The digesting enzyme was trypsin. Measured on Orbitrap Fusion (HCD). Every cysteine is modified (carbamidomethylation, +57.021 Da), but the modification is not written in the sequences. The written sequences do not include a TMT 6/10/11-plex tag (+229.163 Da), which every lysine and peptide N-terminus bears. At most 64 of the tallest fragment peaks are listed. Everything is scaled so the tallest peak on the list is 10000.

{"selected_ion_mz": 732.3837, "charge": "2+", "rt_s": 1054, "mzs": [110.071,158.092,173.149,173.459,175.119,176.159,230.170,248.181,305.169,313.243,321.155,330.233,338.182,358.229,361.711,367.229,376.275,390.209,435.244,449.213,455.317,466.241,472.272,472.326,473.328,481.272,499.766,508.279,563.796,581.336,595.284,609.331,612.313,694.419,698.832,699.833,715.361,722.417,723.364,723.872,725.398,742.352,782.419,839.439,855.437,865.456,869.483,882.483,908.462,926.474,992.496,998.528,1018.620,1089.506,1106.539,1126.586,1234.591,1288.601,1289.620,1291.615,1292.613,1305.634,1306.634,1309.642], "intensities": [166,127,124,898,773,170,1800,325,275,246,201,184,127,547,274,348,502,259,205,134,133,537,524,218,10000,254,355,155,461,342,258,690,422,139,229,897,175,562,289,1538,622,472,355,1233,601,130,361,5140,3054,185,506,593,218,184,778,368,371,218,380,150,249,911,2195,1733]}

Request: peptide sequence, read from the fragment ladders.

For precursor m/z 732.3837 and charge 2+: neutral mass 1462.753 Da.

Starting from water plus a proton (19.018), the y series reads from the C-terminus:
y1 175.119: +156.101 = R
y2 338.182: +163.063 = Y
y3 466.241: +128.059 = Q
y4 595.284: +129.043 = E
y5 742.352: +147.068 = F
y6 855.437: +113.085 = L/I
y7 992.496: +137.059 = H
y8 1106.539: +114.043 = N
Between the last y ion and the whole peptide (MH+): 357.22 = Q with the terminal +229.16

From the N-terminus, the b series, with one proton (1.007) as its origin:
b1 358.229: +357.222 = Q with the terminal +229.16
b2 472.272: +114.043 = N
b3 609.331: +137.059 = H
b4 722.417: +113.086 = L/I
b5 869.483: +147.066 = F
b6 998.528: +129.045 = E
b7 1126.586: +128.058 = Q
From the last b ion to the whole peptide (MH+ - H2O): 319.16 = a mass that would fit R + Y

For the matched peptide, QNHLFEQYR, the calculated mass is 1462.752 Da. The steps do not tell L from I, so the letters chosen there are not shown by the ladders.

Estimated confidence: secure
Matched peaks: 175.119 = y1; 338.182 = y2; 466.241 = y3; 595.284 = y4; 742.352 = y5; 855.437 = y6; 992.496 = y7; 1106.539 = y8; 358.229 = b1; 472.272 = b2; 609.331 = b3; 722.417 = b4; 361.711 = b4^2; 869.483 = b5; 435.244 = b5^2; 998.528 = b6; 499.766 = b6^2; 1126.586 = b7; 563.796 = b7^2; 158.092 = y1-NH3; 321.155 = y2-NH3; 449.213 = y3-NH3; 1089.506 = y8-NH3; 330.233 = a1; 581.336 = a3; 694.419 = a4; 723.872 = precursor-NH3^2; 110.071 = imm(H); 230.170 = whole tag